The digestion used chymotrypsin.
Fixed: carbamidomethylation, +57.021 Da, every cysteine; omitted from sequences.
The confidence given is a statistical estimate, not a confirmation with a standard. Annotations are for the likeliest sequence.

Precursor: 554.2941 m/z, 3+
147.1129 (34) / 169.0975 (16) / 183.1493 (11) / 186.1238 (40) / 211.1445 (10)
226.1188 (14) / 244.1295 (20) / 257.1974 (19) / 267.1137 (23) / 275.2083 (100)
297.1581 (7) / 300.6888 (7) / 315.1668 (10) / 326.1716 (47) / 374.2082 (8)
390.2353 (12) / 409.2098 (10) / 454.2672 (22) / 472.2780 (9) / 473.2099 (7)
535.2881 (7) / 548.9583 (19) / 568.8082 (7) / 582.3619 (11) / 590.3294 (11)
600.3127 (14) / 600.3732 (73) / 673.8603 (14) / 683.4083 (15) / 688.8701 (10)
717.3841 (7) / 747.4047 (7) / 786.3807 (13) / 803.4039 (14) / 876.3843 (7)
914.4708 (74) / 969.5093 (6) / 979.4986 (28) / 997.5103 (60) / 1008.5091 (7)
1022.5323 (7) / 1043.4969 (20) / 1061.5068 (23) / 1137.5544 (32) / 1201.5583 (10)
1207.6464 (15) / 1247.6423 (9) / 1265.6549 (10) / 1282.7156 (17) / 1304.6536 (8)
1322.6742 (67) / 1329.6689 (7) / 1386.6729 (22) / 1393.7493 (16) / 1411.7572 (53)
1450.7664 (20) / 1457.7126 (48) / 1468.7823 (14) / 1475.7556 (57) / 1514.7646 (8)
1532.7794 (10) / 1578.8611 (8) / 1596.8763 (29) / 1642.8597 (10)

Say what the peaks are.
275.2083  y2
914.4708  b8
600.3732  y5
1322.6742  b12-CH4SO
997.5103  b9-CH4SO
1475.7556  y12
1411.7572  y12-CH4SO
326.1716  internal-PLD
186.1238  b2
147.1129  y1
1061.5068  b9
454.2672  internal-PLDK
1386.6729  b12
244.1295  internal-DK
1450.7664  b13-CH4SO
1043.4969  b9-H2O
257.1974  y2-H2O
1282.7156  y11-CH4SO
169.0975  b2-NH3
1207.6464  b11-CH4SO
683.4083  y6-CH4SO
600.3127  b5
673.8603  y11^2
786.3807  b7
390.2353  y3
183.1493  internal-PL-CO
582.3619  y5-H2O
211.1445  internal-PL
315.1668  b3
374.2082  y6^2
1514.7646  b13
297.1581  b3-H2O
473.2099  internal-M[+15.9949]PLD
747.4047  y6
300.6888  y5^2
535.2881  y13^3

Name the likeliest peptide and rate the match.
  GKEEREGKM[+15.9949]PLDKK 99%